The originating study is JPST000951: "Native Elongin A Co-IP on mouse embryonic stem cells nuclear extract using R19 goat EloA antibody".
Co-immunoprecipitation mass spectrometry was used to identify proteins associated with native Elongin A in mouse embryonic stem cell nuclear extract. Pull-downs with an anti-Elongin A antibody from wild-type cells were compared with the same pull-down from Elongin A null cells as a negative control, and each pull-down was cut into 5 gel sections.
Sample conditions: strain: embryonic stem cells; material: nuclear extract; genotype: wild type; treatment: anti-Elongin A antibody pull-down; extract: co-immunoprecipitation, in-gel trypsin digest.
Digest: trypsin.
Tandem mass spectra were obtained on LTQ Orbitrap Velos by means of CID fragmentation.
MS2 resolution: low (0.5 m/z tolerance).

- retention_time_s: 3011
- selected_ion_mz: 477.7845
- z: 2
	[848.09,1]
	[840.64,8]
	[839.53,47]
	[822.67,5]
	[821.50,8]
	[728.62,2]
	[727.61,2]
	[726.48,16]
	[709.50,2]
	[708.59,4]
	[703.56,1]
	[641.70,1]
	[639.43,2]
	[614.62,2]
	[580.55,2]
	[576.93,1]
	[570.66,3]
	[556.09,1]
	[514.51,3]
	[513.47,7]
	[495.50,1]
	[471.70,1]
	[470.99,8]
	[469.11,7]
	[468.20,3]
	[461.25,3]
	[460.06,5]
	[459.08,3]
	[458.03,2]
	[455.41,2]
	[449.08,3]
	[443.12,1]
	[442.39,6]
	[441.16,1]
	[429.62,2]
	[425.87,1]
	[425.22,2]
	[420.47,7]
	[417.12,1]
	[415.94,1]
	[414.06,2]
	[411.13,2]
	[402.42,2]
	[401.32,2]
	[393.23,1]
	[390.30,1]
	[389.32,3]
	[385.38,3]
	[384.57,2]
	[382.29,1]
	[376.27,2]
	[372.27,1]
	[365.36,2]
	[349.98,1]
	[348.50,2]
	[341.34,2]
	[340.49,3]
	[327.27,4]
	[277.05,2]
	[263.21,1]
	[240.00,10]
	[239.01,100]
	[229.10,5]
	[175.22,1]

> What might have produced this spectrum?
VTIAQGGVLP, 0.99

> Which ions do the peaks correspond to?
y2 at 229.10, y5 at 442.39, b5 at 513.47, b5 iso1 at 514.51, b8-18 at 708.59, b8 at 726.48, b8 iso1 at 727.61, b9-18 at 821.50, b9 at 839.53, b9 iso1 at 840.64

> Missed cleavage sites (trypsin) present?
None were missed.

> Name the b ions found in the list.
b5, b8 and b9.